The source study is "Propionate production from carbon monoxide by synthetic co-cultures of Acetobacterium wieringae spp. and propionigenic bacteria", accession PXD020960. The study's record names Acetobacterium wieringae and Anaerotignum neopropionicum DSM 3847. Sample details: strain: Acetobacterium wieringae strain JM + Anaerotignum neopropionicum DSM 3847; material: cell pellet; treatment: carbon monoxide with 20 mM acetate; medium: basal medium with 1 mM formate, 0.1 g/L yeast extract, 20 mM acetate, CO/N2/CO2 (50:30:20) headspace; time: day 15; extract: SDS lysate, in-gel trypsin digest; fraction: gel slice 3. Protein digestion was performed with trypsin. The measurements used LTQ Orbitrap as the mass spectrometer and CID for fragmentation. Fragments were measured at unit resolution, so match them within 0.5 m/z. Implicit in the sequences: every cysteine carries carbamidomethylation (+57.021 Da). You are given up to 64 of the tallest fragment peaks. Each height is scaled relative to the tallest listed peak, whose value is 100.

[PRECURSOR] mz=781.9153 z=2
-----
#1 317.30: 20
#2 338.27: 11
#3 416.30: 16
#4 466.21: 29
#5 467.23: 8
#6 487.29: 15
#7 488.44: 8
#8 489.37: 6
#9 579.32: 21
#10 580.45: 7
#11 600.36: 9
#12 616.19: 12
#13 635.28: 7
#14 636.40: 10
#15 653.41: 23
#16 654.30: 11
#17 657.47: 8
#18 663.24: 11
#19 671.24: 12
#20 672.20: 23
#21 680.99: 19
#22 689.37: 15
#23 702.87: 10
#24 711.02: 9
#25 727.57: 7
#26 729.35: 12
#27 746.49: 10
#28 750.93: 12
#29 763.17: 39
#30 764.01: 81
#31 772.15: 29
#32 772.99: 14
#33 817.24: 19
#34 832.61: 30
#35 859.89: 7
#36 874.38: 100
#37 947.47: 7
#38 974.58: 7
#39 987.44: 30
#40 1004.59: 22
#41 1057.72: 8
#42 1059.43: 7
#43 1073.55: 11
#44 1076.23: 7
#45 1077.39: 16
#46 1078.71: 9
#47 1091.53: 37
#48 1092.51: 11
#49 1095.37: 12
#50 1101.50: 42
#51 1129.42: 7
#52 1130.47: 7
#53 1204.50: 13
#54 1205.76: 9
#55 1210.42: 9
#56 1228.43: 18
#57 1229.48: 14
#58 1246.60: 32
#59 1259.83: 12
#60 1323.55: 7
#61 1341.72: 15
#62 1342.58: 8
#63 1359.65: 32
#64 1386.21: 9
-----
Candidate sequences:
- TTTSANLGCGLAVLGK 99%
Modifications: only the fixed ones | Calculated mass: 1561.8134 Da | Share of listed intensity explained: 45% | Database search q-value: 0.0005 | Order taken from the database: S4-A5, G15-K16
Ions assigned: 317.30 (y3); 416.30 (y4); 487.29 (y5); 600.36 (y6); 657.47 (y7); 817.24 (y8); 874.38 (y9); 987.44 (y10); 1101.50 (y11); 1259.83 (y13); 680.99 (y14++); 689.37 (b7); 746.49 (b8); 1076.23 (b11); 1246.60 (b13); 1359.65 (b14); 671.24 (b7-H2O); 672.20 (b7-NH3); 729.35 (b8-NH3); 1059.43 (b11-NH3); 1129.42 (b12-H2O); 1228.43 (b13-H2O); 1341.72 (b14-H2O); 1229.48 (b13-H2O isotope)